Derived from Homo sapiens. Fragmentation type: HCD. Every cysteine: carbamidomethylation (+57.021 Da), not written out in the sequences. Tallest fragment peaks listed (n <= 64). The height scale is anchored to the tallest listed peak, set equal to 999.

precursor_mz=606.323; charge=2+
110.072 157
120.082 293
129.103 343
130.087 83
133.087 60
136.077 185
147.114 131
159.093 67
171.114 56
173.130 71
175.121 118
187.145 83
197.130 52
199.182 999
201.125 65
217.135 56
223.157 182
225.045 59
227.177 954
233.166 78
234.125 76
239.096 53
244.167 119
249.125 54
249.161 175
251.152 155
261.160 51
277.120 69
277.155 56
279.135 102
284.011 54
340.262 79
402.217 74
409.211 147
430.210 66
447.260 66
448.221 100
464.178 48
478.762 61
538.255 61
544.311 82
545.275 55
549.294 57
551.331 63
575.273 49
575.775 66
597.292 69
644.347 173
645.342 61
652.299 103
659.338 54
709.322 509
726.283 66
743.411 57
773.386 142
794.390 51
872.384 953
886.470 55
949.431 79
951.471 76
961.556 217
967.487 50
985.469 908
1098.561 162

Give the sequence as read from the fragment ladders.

The precursor m/z of 606.323 at charge 2+ translates to a neutral mass of 1210.631 Da.

From the C-terminus, the y series, with water plus one proton (19.018) as its origin:
y1 147.114: +128.096 = K
y3 409.211: +262.097 = a gap (could be D + F, or M + M, in either order)
y4 538.255: +129.044 = E
y5 652.299: +114.044 = N
y6 709.322: +57.023 = G
y7 872.384: +163.062 = Y
y8 985.469: +113.085 = L/I
y9 1098.561: +113.092 = L/I
MH+ - last y ion: 113.08 = L/I

b ions in order from the N-terminus, measured from a proton (1.007):
b2 227.177: +226.170 = a gap consistent with L/I + L/I
b3 340.262: +113.085 = L/I

So far the sequence reads LLLYGNE(262.097 Da)K, with masses in place of the unread parts. Mass does not tell L from I, so L stands for either.

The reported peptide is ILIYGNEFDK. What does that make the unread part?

262.097 = FD (calculated 262.095)
Its calculated mass is 1210.623 Da, and the precursor gives 1210.631.

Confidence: firm
Peak assignments: imm. F (120.082) | y1-H2O (129.103) | y1-NH3 (130.087) | imm. Y (136.077) | y1 (147.114) | a2 (199.182) | b2 (227.177) | int EF-CO (249.125) | int IY-CO (249.161) | int EF (277.120) | int IY (277.155) | b3 (340.262) | y3 (409.211) | int LIYG (447.260) | int IYGN (448.221) | int YGNE (464.178) | y4 (538.255) | y5 (652.299) | y6 (709.322) | y7 (872.384) | y8 (985.469) | y9 (1098.561)